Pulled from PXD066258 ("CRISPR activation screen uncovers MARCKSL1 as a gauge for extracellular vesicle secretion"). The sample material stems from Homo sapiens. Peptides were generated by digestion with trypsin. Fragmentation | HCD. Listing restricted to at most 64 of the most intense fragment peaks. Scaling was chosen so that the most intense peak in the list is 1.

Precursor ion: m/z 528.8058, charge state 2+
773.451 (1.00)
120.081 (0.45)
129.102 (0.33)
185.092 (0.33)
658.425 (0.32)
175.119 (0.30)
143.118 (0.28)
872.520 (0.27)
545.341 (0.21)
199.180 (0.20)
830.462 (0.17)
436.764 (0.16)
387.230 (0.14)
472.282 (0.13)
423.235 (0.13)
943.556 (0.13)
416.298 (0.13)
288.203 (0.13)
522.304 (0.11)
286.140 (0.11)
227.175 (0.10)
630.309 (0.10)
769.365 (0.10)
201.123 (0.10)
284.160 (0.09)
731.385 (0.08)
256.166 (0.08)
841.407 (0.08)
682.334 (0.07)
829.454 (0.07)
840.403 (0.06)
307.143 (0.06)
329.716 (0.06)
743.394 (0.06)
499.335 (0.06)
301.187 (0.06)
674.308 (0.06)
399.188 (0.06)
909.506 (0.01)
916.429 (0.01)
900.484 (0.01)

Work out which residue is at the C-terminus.
Arginine (R)

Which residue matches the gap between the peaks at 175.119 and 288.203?
Gap: 113.084 | Match: leucine or isoleucine (L/I) | Residue mass: 113.084

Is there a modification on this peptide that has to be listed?
Yes, it bears acetylation on the N-terminus.

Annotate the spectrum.
175.12 is y1 +R; 288.20 is y2 +L; 416.30 is y3 +K; 545.34 is y4 +E; 658.43 is y5 +L; 329.72 is y5^2; 773.45 is y6 +D; 387.23 is y6^2; 872.52 is y7 +V; 436.76 is y7^2; 943.56 is y8 +A; 472.28 is y8^2; 185.09 is b2 +(ac)-AA; 284.16 is b3 +V; 399.19 is b4 +D; 256.17 is a3; 286.14 is AVD internal

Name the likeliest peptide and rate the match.
(ac)-AAVDLEKLR [0.99]

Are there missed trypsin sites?
missed=1; after K7.

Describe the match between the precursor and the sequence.
Using the theoretical m/z of 528.8060, one obtains an error of -0.4 ppm.

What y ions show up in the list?
y1, y2, y3, y4, y5, y6, y7 and y8.

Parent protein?
ATP-dependent 6-phosphofructokinase, liver type (PFKL, P17858), residues 2 to 10.